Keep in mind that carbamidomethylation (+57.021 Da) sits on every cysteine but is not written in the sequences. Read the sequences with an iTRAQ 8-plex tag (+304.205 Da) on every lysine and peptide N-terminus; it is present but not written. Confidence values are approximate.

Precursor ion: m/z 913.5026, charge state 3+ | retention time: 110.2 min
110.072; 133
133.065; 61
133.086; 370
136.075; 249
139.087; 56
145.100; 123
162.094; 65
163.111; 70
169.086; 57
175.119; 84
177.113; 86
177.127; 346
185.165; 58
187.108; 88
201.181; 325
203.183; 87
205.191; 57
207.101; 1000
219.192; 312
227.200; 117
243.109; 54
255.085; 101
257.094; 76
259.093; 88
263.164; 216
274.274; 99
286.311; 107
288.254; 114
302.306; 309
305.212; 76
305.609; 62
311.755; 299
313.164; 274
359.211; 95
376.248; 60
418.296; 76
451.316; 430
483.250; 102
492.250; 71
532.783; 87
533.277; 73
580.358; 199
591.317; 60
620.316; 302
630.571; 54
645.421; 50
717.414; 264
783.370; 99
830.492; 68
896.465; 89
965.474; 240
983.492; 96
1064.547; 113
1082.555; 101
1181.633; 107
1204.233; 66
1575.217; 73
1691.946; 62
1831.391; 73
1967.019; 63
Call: AEDYLSVVLNQLCVLHEK
Reliability: 0.99
Mods: only the fixed ones | Elemental formula: C108[13C]14H200N30[15N]2O36S | Monoisotopic mass: 2737.4934 Da | Share of listed intensity explained: 31% | Precursor neutral mass: 2737.486 Da | Peptide ends: one end was not made by the enzyme | Stretches of unproven order: E2-D3, L9-V14
Labelled peaks:
110.072; 133 Imm-H
133.065; 61 n/a
133.086; 370 n/a
136.075; 249 Imm-Y
139.087; 56 n/a
145.100; 123 n/a
162.094; 65 n/a
163.111; 70 n/a
169.086; 57 n/a
175.119; 84 n/a
177.113; 86 n/a
177.127; 346 n/a
185.165; 58 n/a
187.108; 88 n/a
201.181; 325 n/a
203.183; 87 n/a
205.191; 57 n/a
207.101; 1000 n/a
219.192; 312 n/a
227.200; 117 n/a
243.109; 54 n/a
255.085; 101 n/a
257.094; 76 n/a
259.093; 88 n/a
263.164; 216 n/a
274.274; 99 n/a
286.311; 107 n/a
288.254; 114 n/a
302.306; 309 n/a
305.212; 76 whole tag
305.609; 62 n/a
311.755; 299 n/a
313.164; 274 n/a
359.211; 95 y3^2
376.248; 60 b1
418.296; 76 n/a
451.316; 430 y1
483.250; 102 n/a
492.250; 71 n/a
532.783; 87 n/a
533.277; 73 n/a
580.358; 199 y2
591.317; 60 n/a
620.316; 302 b3
630.571; 54 n/a
645.421; 50 n/a
717.414; 264 y3
783.370; 99 b4
830.492; 68 y4
896.465; 89 b5
965.474; 240 b6-H2O
983.492; 96 b6
1064.547; 113 b7-H2O
1082.555; 101 b7
1181.633; 107 b8
1204.233; 66 n/a
1575.217; 73 n/a
1691.946; 62 n/a
1831.391; 73 n/a
1967.019; 63 n/a

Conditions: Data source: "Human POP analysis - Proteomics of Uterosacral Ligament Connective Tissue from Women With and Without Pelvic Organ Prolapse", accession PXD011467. Sample organism: Homo sapiens. The sample: material: uterosacral ligament connective tissue. Proteins were cut into peptides with trypsin. Instrument: Q Exactive.